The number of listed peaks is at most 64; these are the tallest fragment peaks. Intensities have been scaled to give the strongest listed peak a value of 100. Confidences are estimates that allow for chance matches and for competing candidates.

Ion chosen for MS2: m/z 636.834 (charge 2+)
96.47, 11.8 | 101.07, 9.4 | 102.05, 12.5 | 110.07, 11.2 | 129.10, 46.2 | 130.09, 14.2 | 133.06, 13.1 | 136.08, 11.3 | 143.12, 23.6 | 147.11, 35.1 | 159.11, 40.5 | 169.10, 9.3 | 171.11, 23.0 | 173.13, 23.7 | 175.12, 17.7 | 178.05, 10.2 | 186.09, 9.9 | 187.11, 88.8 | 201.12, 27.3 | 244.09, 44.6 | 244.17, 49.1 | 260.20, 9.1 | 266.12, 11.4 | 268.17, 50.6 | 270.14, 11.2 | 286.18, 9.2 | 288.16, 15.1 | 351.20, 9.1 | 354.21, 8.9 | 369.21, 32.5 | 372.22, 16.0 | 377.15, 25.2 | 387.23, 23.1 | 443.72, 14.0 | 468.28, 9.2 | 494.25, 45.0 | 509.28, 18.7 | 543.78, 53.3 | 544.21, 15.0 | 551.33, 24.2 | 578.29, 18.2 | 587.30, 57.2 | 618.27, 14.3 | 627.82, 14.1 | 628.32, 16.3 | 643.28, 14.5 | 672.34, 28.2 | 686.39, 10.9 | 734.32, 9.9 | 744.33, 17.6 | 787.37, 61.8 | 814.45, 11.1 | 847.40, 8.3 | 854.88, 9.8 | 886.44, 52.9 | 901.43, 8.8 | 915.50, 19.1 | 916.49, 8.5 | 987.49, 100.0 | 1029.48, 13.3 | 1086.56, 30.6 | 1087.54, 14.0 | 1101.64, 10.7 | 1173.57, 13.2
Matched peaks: 147.11 is y(1) +K, 244.17 is y(2) +P, 372.22 is y(3) +Q, 509.28 is y(4) +H, 672.34 is y(5) +Y, 787.37 is y(6) +D, 886.44 is y(7) +V, 443.72 is y(7)²⁺, 987.49 is y(8) +T, 494.25 is y(8)²⁺, 1086.56 is y(9) +V, 543.78 is y(9)²⁺, 587.30 is y(10)²⁺ +S, 187.11 is b(2) +VS, 286.18 is b(3) +V, 387.23 is b(4) +T, 901.43 is b(8), 129.10 is y(1)-H2O, 130.09 is y(1)-NH3, 354.21 is y(3)-H2O, 578.29 is y(10)-H2O²⁺, 169.10 is b(2)-H2O, 268.17 is b(3)-H2O, 369.21 is b(4)-H2O, 468.28 is b(5)-H2O, 159.11 is a(2), 627.82 is precursor-H2O²⁺, 628.32 is precursor-NH3²⁺, 173.13 is int(VT-CO), 201.12 is int(VT), 270.14 is int(SVT-H2O), 288.16 is int(SVT), 101.07 is immonium Q, 110.07 is immonium H, 136.08 is immonium Y
Proposed peptide: VSVTVDYHQPK (confidence 99%)
Elemental formula: C57H89N15O18
Intensity explained: 71%
Backbone bonds with an ion: 10 of 10
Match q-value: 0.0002
Protein's organism: Pristionchus pacificus
Neutral mass: 1271.653 Da

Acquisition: Species in the dataset: Caenorhabditis briggsae and Pristionchus pacificus. The sample: material: whole animals (gravid adults); genotype: wild type; treatment: IgG control (rabbit IgG); time: adult; extract: immunoprecipitation. Proteins were subjected to digestion with trypsin. Instrument: Q Exactive Plus; fragmentation: HCD.